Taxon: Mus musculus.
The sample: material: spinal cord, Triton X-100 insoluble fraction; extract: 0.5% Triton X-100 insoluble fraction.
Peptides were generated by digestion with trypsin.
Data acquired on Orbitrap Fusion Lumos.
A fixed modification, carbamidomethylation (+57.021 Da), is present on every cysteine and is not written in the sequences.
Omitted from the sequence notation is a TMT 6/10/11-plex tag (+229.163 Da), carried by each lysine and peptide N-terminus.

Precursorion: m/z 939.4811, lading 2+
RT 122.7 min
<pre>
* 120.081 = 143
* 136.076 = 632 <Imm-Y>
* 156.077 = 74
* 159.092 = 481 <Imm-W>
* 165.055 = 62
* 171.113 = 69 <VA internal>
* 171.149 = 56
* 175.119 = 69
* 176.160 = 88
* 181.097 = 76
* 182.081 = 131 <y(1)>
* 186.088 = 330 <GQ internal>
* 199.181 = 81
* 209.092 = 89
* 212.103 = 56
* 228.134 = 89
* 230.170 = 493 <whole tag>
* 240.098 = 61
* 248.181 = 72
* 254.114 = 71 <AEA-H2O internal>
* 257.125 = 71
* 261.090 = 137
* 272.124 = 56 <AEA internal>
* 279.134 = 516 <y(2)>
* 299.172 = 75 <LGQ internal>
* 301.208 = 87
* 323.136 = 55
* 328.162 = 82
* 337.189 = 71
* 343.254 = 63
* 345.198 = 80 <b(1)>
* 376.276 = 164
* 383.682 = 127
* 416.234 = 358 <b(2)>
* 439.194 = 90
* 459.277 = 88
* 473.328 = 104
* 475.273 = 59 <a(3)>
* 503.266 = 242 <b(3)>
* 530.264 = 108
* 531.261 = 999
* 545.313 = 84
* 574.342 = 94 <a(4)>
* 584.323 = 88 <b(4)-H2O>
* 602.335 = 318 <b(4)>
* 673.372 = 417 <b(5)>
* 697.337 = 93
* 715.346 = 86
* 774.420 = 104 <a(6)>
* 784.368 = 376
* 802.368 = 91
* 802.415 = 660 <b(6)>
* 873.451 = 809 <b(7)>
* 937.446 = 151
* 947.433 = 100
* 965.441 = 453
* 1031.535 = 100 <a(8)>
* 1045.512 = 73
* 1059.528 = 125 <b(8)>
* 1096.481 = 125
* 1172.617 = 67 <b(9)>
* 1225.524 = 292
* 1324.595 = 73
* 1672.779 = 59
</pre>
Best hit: DASVAEAWLLGQEPY
Probability: 99%
Also possible: none
Modifications: only the fixed ones; Chemical formula: C83[13C]4H129N18[15N]O27; Calculated mass: 1876.9410 Da; Cleavages seen: 11 of 14; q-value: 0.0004; Protein's organism: Mus musculus; Observed mass: 1876.948 Da; Termini: one end was not made by the enzyme; Residues the ladder does not order: L10-E13